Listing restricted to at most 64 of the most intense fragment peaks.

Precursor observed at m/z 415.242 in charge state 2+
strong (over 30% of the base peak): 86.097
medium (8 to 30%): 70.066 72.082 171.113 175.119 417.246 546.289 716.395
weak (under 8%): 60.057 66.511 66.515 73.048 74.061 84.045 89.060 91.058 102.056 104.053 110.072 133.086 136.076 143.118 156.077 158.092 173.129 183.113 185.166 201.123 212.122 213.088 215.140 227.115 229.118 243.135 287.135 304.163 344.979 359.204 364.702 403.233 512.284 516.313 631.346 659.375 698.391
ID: LGLEIER
Match probability: 0.99
PTMs: none
Molecular formula: C36H64N10O12
Calculated monoisotopic mass: 828.4705 Da
Matched intensity: 65%
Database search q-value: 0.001
Protein: Regulatory protein, IclR (Pden_0169, A1AYE1)
Position in protein: 167-173
Stretches of unproven order: none
Peak identities:
ion	m/z
Imm-L/I	86.097
y6	716.395
y1	175.119
y4	546.289
b2	171.113
y3	417.246
y5	659.375
a2	143.118
y2	304.163
LE-CO internal	215.140
LE internal	243.135
Imm-E-H2O	84.045
y6-H2O	698.391
y1-NH3	158.092
y2-NH3	287.135
Imm-E	102.056

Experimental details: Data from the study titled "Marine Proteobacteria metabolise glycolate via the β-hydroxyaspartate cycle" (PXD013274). Species: Paracoccus denitrificans PD1222. Conditions of this sample: strain: PD1222; material: cells; time: mid-exponential phase; extract: SDS lysate, tryptic peptides (SP3). Digestion protease: trypsin. What were the spectra measured on? Q Exactive.